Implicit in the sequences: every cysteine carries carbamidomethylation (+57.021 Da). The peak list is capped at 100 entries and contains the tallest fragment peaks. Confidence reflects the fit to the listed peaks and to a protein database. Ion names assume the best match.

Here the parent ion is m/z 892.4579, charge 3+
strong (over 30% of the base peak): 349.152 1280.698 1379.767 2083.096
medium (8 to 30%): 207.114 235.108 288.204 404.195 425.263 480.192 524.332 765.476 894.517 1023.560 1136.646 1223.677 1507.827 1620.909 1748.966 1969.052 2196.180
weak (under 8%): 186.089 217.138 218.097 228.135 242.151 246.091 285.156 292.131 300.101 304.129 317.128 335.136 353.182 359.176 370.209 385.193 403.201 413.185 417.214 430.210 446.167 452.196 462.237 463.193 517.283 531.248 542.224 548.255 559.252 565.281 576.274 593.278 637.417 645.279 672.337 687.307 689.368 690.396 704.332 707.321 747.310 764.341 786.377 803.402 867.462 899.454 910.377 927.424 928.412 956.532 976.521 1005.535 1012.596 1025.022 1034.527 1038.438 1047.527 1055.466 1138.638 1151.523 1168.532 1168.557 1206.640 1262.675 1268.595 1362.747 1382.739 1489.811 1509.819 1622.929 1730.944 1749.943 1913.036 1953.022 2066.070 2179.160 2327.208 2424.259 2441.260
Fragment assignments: {"y2": 288.204, "y3": 425.263, "y4": 524.332, "y5": 637.417, "y6": 765.476, "y7": 894.517, "y8": 1023.560, "y9": 1136.646, "y10": 1223.677, "y11": 1280.698, "y12": 1379.767, "y13": 1507.827, "y14": 1620.909, "y15": 1748.966, "y17": 1969.052, "y18": 2083.096, "y19": 2196.180, "y20": 2327.208, "y21": 2441.260, "b2": 235.108, "b3": 349.152, "b4": 480.192, "b5": 593.278, "b6": 707.321, "b7": 764.341, "b9": 1055.466, "b10": 1168.557, "y10-NH3": 1206.640, "y12-NH3": 1362.747, "y13-H2O": 1489.811, "y15-H2O": 1730.944, "y17-NH3(2+)": 976.521, "y18-NH3": 2066.070, "y19-NH3": 2179.160, "y21-NH3": 2424.259, "b7-NH3": 747.310, "b8-NH3": 910.377, "b9-NH3": 1038.438, "b10-NH3": 1151.523, "a2": 207.114, "a4": 452.196, "a5": 565.281, "internal-AN": 186.089, "internal-NM-CO": 218.097, "internal-LN": 228.135, "internal-QL": 242.151, "internal-NM": 246.091, "internal-LNG": 285.156, "internal-YQ": 292.131, "internal-ANM": 317.128, "internal-NGY": 335.136, "internal-NML": 359.176, "internal-QLQ": 370.209, "internal-ANML": 430.210, "internal-GYQL": 462.237, "internal-NGYQ": 463.193}
Candidate peptides:
* YANMLNGYQLQVGSLEEQLVHLR, probability 0.99
Chemical formula: C118H187N33O36S
Calculated mass: 2674.3537 Da
Mass error: -0.7 ppm
Intensity explained: 85%
Source protein: Keratin 17 (krt17, Q1LXJ1)
Residues: 324-346
Species: Danio rerio
Residues whose order the peaks leave open: Y1-A2, L22-R23

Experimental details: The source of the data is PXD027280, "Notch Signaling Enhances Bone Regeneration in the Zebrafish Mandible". Derived from Danio rerio. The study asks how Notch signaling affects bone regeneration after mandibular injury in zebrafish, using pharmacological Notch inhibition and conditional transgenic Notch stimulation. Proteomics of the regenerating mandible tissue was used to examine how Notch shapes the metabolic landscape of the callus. Enzyme used for proteolysis: trypsin. Recorded on Q Exactive HF. Charge deconvolution was applied to those fragments whose charge was readable.